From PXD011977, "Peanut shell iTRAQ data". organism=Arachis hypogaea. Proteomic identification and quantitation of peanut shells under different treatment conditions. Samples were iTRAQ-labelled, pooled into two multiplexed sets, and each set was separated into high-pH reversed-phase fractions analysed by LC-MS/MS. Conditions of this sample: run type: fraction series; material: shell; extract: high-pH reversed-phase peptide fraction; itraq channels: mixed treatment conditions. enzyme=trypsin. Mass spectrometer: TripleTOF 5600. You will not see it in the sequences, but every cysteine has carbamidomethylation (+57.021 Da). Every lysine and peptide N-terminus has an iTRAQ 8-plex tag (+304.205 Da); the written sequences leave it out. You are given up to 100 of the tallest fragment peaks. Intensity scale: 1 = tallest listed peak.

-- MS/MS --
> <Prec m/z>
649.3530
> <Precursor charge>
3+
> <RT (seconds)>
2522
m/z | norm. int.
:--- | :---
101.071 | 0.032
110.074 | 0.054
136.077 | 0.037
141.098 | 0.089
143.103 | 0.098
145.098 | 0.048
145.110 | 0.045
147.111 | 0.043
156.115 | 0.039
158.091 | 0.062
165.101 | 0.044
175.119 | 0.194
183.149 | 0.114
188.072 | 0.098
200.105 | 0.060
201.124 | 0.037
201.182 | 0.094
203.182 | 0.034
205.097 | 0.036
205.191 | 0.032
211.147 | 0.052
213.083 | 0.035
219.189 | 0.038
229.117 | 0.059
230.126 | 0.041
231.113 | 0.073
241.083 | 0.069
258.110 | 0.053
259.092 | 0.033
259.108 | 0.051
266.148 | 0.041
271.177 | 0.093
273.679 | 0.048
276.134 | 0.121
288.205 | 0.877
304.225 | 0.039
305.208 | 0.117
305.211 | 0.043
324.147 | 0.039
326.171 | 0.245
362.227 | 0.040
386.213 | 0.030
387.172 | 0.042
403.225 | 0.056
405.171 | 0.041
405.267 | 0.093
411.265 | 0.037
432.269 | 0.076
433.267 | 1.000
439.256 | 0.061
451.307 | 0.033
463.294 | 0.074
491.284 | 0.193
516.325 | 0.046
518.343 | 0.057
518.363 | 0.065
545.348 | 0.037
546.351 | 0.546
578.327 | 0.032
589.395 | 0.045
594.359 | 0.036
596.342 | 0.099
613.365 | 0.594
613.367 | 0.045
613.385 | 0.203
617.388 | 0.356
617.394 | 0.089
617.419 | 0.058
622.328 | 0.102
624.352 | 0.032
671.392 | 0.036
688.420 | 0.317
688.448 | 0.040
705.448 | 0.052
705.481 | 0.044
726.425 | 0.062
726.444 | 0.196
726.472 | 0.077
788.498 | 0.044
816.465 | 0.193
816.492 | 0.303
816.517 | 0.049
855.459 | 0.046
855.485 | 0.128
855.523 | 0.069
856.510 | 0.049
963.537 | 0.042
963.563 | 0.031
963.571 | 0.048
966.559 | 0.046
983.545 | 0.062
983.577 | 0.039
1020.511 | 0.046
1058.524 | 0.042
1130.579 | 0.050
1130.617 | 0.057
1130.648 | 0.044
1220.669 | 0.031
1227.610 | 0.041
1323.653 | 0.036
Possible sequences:
#1 QIAAQFQEIPLDLR [0.99]
Formula: C81[13C]7H144N23[15N]O25 | Theoretical neutral mass: 1945.0940 Da | Cleavages seen: 12 of 13 | Protein's organism: Arachis hypogaea | Neutral mass: 1945.037 Da | Order not shown by the fragments: P10-L11
Matched peaks:
* 101.071 = imm Q
* 158.091 = y1-NH3+
* 175.119 = y1+
* 201.124 = internal LD-CO
* 229.117 = internal LD
* 271.177 = y2-NH3+
* 276.134 = internal QF
* 288.205 = y2+
* 305.211 = tag ion
* 326.171 = internal PLD
* 403.225 = y3+
* 433.267 = b1+
* 439.256 = internal IPLD
* 518.363 = a2+
* 546.351 = b2+
* 589.395 = a3+
* 596.342 = y5-NH3+
* 613.367 = y5+
* 617.394 = b3+
* 671.392 = b4-NH3+
* 688.420 = b4+
* 726.444 = y6+
* 816.492 = b5+
* 855.485 = y7+
* 963.563 = b6+
* 983.545 = y8+
* 1130.617 = y9+
* 1220.669 = b8+